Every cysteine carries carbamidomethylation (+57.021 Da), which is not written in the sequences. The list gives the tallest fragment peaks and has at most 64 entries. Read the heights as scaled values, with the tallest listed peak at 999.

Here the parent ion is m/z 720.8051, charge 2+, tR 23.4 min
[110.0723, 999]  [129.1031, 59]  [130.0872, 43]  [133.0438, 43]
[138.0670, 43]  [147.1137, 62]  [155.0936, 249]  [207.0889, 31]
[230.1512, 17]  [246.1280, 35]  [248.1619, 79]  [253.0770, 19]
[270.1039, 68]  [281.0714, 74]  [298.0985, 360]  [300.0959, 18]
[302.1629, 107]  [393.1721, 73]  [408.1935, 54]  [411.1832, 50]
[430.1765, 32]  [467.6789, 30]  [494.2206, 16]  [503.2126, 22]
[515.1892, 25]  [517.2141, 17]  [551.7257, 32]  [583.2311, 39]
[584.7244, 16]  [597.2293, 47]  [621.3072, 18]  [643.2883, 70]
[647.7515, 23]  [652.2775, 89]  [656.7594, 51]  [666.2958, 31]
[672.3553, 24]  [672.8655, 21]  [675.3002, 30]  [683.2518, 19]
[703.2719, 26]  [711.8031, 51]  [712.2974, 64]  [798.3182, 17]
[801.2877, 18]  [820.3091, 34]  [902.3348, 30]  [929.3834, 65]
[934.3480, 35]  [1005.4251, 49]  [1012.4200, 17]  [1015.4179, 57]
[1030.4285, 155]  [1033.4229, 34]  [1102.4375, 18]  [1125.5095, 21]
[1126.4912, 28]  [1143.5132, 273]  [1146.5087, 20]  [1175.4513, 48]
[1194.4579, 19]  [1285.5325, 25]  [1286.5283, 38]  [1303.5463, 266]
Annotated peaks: 147.1137 [y1 +K]; 248.1619 [y2 +T]; 408.1935 [y3 +C]; 621.3072 [y5 +NV]; 929.3834 [y8 +GND[Cation:Na]]; 1030.4285 [y9 +T]; 1143.5132 [y10 +L]; 1303.5463 [y11 +C]; 652.2775 [y11^2]; 298.0985 [b2 +HC]; 411.1832 [b3 +L]; 820.3091 [b7]; 934.3480 [b8 +N]; 467.6789 [b8^2]; 1033.4229 [b9 +V]; 517.2141 [b9^2]; 597.2293 [b10^2 +C]; 647.7515 [b11^2 +T]; 129.1031 [y1-H2O]; 130.0872 [y1-NH3]; 230.1512 [y2-H2O]; 1012.4200 [y9-H2O]; 1125.5095 [y10-H2O]; 1126.4912 [y10-NH3]; 1285.5325 [y11-H2O]; 1286.5283 [y11-NH3]; 393.1721 [b3-H2O]; 494.2206 [b4-H2O]; 1015.4179 [b9-H2O]; 1175.4513 [b10-H2O]; 270.1039 [a2]; 1005.4251 [a9]; 711.8031 [parent-H2O^2]; 712.2974 [parent-NH3^2]; 110.0723 [Imm-H]; 133.0438 [Imm-C(cam)]
Possible identities:
* HCLTGNDNVCTK and a sodium ion in place of a proton (+21.982 Da), position not fixed by the fragments (confidence 0.90)
From protein: Adh5p (ADH5, A0A1D8PS45) | Species: Candida albicans

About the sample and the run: This one is from Candida albicans. Experimental condition: material: isolated mitochondria; extract: FASP trypsin digest. The sample was digested using trypsin. Mass spectrometer LTQ Orbitrap Elite, fragmentation HCD.